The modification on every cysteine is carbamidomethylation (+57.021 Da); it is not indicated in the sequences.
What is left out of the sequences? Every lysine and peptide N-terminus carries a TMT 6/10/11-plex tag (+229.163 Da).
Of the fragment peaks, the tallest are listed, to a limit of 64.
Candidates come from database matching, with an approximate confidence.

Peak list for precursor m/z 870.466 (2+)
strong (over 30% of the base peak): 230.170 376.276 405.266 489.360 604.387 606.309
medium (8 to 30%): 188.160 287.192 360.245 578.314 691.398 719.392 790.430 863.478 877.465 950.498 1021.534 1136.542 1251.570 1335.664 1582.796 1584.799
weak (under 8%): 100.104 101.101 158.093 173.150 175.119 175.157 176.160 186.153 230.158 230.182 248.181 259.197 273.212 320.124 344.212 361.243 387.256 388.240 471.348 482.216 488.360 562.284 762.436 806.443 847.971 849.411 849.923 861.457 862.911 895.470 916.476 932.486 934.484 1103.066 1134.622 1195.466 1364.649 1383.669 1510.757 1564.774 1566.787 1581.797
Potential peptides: {"GTW(+31.99)LASGSDDLK": "90%"}
Modifications: dioxidation on W3
Chemical formula: C70[13C]8H124N16[15N]2O26
Theoretical neutral mass: 1738.9143 Da
Explained intensity: 75%
Cleavages seen: 10 of 11
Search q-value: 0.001
From protein: DDB1- and CUL4-associated factor 8 (Dcaf8, Q8N7N5)
Protein positions: 199-210
Protein's organism: Mus musculus
Fragment assignments: 230.170 = intact tag, 259.197 = a1, 287.192 = b1, 320.124 = TW(+31.99) internal, 360.245 = a2, 376.276 = y1, 388.240 = b2, 471.348 = y2-H2O, 489.360 = y2, 578.314 = a3, 604.387 = y3, 606.309 = b3, 691.398 = a4, 719.392 = b4, 762.436 = a5, 790.430 = b5, 806.443 = y5, 861.457 = parent-H2O++, 877.465 = b6, 916.476 = b7-H2O, 932.486 = y7-H2O, 934.484 = b7, 950.498 = y7, 1134.622 = y9, 1136.542 = b9, 1251.570 = b10, 1335.664 = y10-NH3, 1364.649 = b11

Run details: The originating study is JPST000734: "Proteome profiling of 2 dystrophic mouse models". Source organism: Mus musculus. Sample details: strain: C57BL/6 background; material: tibialis anterior muscle; health: mixed: healthy and Duchenne muscular dystrophy models; multiplexed genotypes: wild type, mdx, mdx52 (3 mice each); fraction: IEF fraction 33. Digest: trypsin. Acquisition: HCD on Q Exactive.